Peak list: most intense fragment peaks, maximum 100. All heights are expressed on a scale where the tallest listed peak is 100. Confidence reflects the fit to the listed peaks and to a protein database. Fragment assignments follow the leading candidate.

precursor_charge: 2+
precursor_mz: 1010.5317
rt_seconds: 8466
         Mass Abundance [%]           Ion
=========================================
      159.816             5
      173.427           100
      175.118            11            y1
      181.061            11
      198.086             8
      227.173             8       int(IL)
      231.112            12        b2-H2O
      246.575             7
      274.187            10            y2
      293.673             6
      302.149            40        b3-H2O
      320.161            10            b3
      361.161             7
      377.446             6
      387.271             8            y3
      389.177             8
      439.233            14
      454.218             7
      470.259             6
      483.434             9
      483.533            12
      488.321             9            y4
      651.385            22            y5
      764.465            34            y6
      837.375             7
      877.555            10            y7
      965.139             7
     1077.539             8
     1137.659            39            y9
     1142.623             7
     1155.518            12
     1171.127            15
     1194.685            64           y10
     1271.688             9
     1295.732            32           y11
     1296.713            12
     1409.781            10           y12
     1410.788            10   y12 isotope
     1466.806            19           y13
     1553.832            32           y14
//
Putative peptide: FTAFSGNTGPYILYTIVR
Conf.: secure
Modified residues: none; Monoisotopic mass: 2019.0466 Da; Precursor mass error: +1.1 ppm; Bond coverage: 14 of 17

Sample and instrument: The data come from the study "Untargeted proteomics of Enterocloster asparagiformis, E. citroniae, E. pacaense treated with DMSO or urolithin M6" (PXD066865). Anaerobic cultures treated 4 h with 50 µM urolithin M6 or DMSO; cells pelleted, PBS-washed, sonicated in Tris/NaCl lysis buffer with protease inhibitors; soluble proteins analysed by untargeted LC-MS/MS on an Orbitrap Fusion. Conditions of this sample: material: cell lysate; treatment: vehicle (DMSO); time: 4 h. The digestion used trypsin. The mass spectrometer was Orbitrap Fusion.